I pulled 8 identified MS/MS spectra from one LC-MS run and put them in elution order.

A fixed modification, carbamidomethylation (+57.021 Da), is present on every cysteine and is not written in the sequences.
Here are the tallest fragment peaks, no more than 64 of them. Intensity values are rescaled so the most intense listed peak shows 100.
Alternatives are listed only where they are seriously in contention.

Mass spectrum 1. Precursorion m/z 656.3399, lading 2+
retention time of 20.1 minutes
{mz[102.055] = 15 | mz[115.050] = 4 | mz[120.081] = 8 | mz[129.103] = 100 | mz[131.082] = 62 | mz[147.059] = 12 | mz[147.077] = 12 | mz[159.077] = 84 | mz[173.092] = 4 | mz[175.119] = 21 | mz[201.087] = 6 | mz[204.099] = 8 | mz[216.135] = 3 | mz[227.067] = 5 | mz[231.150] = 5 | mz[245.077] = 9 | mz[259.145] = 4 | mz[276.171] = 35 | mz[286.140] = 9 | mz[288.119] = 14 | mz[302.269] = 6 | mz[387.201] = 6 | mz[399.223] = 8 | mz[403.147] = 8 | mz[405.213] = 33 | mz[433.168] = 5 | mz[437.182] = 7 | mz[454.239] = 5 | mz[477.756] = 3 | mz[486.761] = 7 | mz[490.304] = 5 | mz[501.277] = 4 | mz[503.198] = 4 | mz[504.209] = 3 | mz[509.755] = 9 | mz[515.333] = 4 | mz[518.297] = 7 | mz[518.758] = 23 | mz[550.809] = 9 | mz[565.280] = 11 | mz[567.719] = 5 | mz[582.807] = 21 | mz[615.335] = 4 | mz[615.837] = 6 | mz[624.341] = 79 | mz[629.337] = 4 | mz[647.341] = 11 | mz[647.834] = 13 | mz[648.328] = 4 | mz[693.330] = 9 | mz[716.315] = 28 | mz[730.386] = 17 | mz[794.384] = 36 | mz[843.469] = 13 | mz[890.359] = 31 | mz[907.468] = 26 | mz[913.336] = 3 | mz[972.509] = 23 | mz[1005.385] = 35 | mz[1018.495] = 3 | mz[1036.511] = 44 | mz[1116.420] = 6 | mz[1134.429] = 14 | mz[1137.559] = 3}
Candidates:
- FKEITQKM(+15.99)DR [99%]
What each peak is:
175.119 → y1
437.182 → y3
565.280 → y4
693.330 → y5
794.384 → y6
907.468 → y7
454.239 → y7++
1036.511 → y8
518.758 → y8++
582.807 → y9++
276.171 → b2
405.213 → b3
518.297 → b4
1137.559 → b9
629.337 → y5-CH4SO
730.386 → y6-CH4SO
843.469 → y7-CH4SO
972.509 → y8-CH4SO
1018.495 → y8-H2O
486.761 → y8-CH4SO++
509.755 → y8-H2O++
550.809 → y9-CH4SO++
259.145 → b2-NH3
387.201 → b3-H2O
501.277 → b4-NH3
490.304 → a4
624.341 → precursor-CH4SO++
647.341 → precursor-H2O++
647.834 → precursor-NH3++
102.055 → immonium E
120.081 → immonium F

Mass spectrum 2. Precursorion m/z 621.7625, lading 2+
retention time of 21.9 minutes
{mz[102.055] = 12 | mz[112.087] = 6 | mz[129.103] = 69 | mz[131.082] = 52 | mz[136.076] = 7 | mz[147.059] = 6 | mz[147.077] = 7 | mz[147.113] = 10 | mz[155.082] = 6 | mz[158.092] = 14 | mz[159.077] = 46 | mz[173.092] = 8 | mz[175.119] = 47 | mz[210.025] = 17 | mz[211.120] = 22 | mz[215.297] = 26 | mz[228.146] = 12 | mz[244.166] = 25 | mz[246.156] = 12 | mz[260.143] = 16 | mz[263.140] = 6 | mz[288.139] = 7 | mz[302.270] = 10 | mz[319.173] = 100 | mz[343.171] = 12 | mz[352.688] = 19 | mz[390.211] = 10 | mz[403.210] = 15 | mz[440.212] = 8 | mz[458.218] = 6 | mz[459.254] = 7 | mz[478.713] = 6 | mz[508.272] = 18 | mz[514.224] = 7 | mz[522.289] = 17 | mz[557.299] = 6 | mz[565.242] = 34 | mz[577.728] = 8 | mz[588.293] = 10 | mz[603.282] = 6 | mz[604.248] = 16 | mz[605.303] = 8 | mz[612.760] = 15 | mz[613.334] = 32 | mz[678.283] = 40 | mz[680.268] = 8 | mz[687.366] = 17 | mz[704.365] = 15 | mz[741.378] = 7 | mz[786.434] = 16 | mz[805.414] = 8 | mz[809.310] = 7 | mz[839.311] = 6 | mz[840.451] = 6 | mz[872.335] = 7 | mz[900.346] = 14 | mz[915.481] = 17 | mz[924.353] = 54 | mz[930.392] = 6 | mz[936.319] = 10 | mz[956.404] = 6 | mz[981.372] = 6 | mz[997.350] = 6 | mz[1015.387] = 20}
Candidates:
- ARDGYDMDGSR [99%]
What each peak is:
175.119 → y1
319.173 → y3
565.242 → y5
680.268 → y6
900.346 → y8
1015.387 → y9
228.146 → b2
343.171 → b3
678.283 → b6
924.353 → b8
981.372 → b9
158.092 → y1-NH3
577.728 → y10-NH3++
211.120 → b2-NH3
612.760 → precursor-H2O++
112.087 → immonium R-NH3
136.076 → immonium Y
Further peaks fit a co-eluting peptide: EAKEVVENTPK, 2+, precursor 622.33. Ions: y1 147.113, y2 244.166, y4 459.254, y6 687.366, y7 786.434, y8 915.481

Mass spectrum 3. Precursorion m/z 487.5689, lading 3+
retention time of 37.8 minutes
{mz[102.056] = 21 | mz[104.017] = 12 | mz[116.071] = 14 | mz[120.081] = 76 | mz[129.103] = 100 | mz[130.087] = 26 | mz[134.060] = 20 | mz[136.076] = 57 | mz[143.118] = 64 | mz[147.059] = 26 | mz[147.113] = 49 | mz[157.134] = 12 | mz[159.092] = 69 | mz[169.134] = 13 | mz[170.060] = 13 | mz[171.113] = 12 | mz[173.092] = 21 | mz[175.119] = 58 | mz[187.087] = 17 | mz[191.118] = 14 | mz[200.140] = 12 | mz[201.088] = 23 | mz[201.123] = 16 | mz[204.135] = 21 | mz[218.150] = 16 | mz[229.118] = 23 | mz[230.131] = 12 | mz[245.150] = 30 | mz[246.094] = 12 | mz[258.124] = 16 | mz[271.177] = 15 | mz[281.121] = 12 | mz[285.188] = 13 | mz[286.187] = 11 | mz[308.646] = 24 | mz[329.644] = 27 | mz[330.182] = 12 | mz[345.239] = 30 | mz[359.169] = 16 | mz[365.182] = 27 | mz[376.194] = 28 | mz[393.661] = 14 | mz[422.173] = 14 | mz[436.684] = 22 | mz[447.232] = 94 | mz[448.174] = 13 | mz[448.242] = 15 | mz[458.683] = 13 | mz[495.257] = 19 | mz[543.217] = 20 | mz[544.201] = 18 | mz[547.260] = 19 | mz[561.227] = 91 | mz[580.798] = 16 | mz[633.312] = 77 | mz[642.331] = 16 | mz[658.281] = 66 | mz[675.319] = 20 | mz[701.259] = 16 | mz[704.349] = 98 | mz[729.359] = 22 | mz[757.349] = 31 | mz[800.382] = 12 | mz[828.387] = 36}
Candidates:
- SDRSDPVAWANSR [99%]
What each peak is:
175.119 → y1
376.194 → y3
447.232 → y4
633.312 → y5
704.349 → y6
359.169 → b3
561.227 → b5
658.281 → b6
329.644 → b6++
757.349 → b7
828.387 → b8
308.646 → y5-NH3++
543.217 → b5-H2O
544.201 → b5-NH3
729.359 → a7
143.118 → internal VA-CO
171.113 → internal VA
230.131 → internal AW-CO
258.124 → internal AW
159.092 → immonium W

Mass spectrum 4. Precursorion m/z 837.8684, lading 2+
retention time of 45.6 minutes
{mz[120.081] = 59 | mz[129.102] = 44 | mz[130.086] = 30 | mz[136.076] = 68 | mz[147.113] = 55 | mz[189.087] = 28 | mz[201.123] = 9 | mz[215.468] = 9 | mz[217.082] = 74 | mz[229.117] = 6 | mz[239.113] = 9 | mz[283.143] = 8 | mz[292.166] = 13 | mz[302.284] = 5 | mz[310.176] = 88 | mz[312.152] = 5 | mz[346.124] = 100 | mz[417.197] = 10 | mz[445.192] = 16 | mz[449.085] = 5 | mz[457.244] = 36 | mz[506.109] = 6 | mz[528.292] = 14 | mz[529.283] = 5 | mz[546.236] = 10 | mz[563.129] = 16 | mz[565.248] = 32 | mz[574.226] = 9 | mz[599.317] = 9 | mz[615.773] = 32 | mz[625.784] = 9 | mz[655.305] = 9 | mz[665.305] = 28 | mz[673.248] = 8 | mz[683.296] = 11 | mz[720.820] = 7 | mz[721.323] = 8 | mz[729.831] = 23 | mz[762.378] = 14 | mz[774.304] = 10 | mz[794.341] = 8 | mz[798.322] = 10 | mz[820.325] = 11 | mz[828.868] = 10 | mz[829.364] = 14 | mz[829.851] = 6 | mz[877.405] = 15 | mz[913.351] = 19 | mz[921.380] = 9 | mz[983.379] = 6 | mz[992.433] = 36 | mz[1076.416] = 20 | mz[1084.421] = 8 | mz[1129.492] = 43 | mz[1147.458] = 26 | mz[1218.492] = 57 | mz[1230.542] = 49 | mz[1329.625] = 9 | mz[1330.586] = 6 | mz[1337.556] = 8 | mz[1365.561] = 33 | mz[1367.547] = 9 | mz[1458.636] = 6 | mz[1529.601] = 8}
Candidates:
- SEEVTHDDYAAFYK [99%]
What each peak is:
147.113 → y1
310.176 → y2
457.244 → y3
599.317 → y5
762.378 → y6
877.405 → y7
992.433 → y8
1129.492 → y9
565.248 → y9++
1230.542 → y10
615.773 → y10++
1329.625 → y11
665.305 → y11++
1458.636 → y12
729.831 → y12++
794.341 → y13++
217.082 → b2
346.124 → b3
445.192 → b4
546.236 → b5
683.296 → b6
798.322 → b7
913.351 → b8
1076.416 → b9
1147.458 → b10
574.226 → b10++
1218.492 → b11
1365.561 → b12
129.102 → y1-H2O
130.086 → y1-NH3
292.166 → y2-H2O
720.820 → y12-H2O++
721.323 → y12-NH3++
189.087 → a2
417.197 → a4
655.305 → a6
1337.556 → a12
828.868 → precursor-H2O++
829.364 → precursor-NH3++
201.123 → internal VT
229.117 → internal EV
239.113 → internal TH
120.081 → immonium F
136.076 → immonium Y

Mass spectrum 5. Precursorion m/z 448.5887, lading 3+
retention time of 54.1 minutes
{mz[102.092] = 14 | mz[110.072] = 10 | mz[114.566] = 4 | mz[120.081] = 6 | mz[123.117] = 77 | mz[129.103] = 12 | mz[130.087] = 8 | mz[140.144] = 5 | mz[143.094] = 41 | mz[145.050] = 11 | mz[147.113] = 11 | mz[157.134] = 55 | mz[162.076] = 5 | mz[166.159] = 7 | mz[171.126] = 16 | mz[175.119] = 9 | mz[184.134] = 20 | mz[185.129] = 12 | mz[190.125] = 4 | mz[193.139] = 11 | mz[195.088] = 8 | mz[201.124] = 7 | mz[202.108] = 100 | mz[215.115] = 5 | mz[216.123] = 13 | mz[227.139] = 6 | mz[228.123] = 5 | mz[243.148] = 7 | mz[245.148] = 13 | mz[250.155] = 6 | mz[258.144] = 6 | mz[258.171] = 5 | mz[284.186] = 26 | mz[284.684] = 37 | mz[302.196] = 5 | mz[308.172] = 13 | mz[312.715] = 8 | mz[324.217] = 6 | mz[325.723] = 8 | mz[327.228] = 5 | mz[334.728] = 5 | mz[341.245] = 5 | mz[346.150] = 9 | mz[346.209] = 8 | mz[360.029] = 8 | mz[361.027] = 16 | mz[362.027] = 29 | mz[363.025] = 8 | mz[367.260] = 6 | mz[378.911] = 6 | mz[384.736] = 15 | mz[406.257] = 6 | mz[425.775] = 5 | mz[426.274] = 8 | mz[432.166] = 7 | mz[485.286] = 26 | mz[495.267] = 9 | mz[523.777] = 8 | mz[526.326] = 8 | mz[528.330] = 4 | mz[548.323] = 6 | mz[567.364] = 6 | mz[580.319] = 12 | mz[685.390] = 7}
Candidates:
- ALLGHLM(+15.99)FVAQK [90%]
What each peak is:
147.113 → y1
346.209 → y3
495.267 → y8++
523.777 → y9++
580.319 → y10++
185.129 → b2
129.103 → y1-H2O
130.087 → y1-NH3
258.144 → y2-NH3
548.323 → y10-CH4SO++
157.134 → a2
110.072 → immonium H
120.081 → immonium F

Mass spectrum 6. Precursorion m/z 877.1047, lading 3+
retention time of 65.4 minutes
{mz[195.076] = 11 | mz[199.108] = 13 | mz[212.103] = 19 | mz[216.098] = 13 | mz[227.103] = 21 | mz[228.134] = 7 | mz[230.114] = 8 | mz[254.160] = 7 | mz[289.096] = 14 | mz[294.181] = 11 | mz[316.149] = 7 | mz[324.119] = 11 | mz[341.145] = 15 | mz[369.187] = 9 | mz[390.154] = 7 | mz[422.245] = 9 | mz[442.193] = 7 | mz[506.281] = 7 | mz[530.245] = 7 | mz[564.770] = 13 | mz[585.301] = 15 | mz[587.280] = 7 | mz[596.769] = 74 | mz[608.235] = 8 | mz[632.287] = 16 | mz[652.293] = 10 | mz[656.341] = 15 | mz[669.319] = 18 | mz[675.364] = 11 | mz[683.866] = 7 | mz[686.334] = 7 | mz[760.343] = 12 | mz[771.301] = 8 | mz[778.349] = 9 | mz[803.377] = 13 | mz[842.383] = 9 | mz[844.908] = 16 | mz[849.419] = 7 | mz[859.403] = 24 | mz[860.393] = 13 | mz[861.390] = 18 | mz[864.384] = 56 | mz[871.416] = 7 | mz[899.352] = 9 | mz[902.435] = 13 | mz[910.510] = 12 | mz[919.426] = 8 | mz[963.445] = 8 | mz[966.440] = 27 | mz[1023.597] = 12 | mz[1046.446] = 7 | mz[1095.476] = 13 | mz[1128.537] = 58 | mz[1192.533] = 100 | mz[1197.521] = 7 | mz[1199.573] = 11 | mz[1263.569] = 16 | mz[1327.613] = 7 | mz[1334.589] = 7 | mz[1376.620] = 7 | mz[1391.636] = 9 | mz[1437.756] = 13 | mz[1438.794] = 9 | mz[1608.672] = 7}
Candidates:
- NPETNLKLINTGAAPEYM(+15.99)AYQFK [99%]
What each peak is:
294.181 → y2
422.245 → y3
585.301 → y4
656.341 → y5
803.377 → y6
966.440 → y7
1095.476 → y8
1192.533 → y9
596.769 → y9++
1263.569 → y10
632.287 → y10++
1334.589 → y11
1391.636 → y12
860.393 → y15++
212.103 → b2
341.145 → b3
442.193 → b4
669.319 → b6
910.510 → b8
1023.597 → b9
683.866 → b13++
1437.756 → b14
902.435 → y7-CH4SO
1128.537 → y9-CH4SO
564.770 → y9-CH4SO++
1199.573 → y10-CH4SO
195.076 → b2-NH3
324.119 → b3-NH3
652.293 → b6-NH3
675.364 → b13-NH3++
871.416 → precursor-NH3+++
199.108 → internal PE-CO
216.098 → internal TN
227.103 → internal PE
228.134 → internal NL
230.114 → internal TGA
608.235 → internal PEYM(+15.99)A
771.301 → internal PEYM(+15.99)AY

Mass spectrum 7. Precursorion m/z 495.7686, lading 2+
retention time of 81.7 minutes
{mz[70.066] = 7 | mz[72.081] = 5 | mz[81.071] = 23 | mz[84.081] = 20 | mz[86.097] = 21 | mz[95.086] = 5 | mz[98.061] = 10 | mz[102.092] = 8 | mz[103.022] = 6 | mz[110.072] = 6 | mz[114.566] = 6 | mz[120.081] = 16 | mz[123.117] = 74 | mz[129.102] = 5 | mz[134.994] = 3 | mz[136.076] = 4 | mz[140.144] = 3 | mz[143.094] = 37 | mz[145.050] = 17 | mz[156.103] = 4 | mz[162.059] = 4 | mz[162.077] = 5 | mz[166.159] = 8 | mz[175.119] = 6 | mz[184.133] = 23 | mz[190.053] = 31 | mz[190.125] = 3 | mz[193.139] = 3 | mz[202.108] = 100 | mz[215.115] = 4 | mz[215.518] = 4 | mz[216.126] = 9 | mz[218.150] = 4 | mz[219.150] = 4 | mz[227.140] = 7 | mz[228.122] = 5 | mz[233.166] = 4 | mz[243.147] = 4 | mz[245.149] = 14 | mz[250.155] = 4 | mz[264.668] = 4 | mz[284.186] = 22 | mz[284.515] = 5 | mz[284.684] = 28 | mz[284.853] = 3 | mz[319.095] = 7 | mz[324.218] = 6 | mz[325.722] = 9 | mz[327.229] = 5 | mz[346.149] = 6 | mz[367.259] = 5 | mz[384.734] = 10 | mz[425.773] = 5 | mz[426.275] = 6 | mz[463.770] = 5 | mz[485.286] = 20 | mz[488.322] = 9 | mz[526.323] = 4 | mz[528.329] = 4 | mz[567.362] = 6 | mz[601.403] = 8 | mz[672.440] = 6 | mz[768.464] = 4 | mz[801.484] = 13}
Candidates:
- (+42.01)-M(+15.99)EALSLLR [90%]
What each peak is:
175.119 → y1
488.322 → y4
601.403 → y5
672.440 → y6
801.484 → y7
190.053 → b1
319.095 → b2
162.059 → a1
463.770 → precursor-CH4SO++
86.097 → immonium L/I

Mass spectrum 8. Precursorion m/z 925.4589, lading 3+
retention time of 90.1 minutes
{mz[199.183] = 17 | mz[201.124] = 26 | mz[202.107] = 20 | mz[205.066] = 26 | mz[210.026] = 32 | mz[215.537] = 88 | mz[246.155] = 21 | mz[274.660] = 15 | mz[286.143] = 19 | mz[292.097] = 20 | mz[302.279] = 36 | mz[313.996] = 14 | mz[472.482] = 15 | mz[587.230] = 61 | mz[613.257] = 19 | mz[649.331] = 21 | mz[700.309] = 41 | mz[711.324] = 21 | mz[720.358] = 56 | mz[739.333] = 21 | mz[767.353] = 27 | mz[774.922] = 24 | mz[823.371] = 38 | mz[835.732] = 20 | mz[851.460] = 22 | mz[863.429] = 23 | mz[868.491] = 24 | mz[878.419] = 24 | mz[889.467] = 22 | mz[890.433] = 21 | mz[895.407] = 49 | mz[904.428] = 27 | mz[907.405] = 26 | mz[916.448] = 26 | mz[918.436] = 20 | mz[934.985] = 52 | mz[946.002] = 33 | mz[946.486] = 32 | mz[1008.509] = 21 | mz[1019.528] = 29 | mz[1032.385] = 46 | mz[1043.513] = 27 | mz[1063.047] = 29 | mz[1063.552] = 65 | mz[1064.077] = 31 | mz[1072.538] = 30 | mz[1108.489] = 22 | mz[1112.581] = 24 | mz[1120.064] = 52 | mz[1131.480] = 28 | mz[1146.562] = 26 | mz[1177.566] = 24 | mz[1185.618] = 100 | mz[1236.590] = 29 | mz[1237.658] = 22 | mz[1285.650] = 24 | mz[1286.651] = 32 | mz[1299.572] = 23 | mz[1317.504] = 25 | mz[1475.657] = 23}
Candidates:
- GM(+15.99)SIMNSFINDVFERVAGESGKLTR [90%]
What each peak is:
774.922 → y14++
889.467 → y16++
946.002 → y17++
1019.528 → y18++
1063.047 → y19++
1120.064 → y20++
1185.618 → y21++
1285.650 → y23++
205.066 → b2
292.097 → b3
1063.552 → y19++ M+1

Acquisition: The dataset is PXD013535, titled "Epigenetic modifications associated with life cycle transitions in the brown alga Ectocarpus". The sample analysed here came from Ectocarpus siliculosus. The sample: strain: Ec32; material: histones from isolated nuclei; extract: acid-extracted histones, SDS-PAGE gel band, protease digest. Peptides were produced with trypsin as the protease. How were the spectra acquired? On Q Exactive HF-X, using HCD.